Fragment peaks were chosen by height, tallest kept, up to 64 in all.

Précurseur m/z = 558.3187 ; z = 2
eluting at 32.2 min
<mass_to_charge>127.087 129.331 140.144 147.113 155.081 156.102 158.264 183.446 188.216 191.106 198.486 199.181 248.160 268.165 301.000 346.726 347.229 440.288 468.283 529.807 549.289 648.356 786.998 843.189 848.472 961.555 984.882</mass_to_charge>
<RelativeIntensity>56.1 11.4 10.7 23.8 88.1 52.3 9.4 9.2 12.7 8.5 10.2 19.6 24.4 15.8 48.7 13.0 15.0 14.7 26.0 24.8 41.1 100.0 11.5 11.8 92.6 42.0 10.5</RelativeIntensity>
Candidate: GPLK(+72.02)VSDVTK
Certainty: 90%
Formula: C49H86N12O17; Calculated monoisotopic mass: 1114.6234 Da; Mass error: -0.5 ppm; Share of listed intensity explained: 70%; Bond coverage: 8 of 9; Order not fixed by the main ion series: S6-D7
What each peak is: {"a2": 127.087, "y1": 147.113, "b2": 155.081, "y2": 248.160, "b3": 268.165, "y3": 347.229, "a4": 440.288, "b4": 468.283, "y9++": 529.807, "y5": 549.289, "y6": 648.356, "y7": 848.472, "y8": 961.555}

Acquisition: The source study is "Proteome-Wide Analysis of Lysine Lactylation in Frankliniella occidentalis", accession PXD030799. The sample was prepared from Frankliniella sp. BIOUG14947-G11. Sample details: material: whole insect; extract: anti-lactyllysine immunoaffinity enrichment. Cleavage enzyme: trypsin. Note that the data were acquired on Q Exactive HF with HCD fragmentation.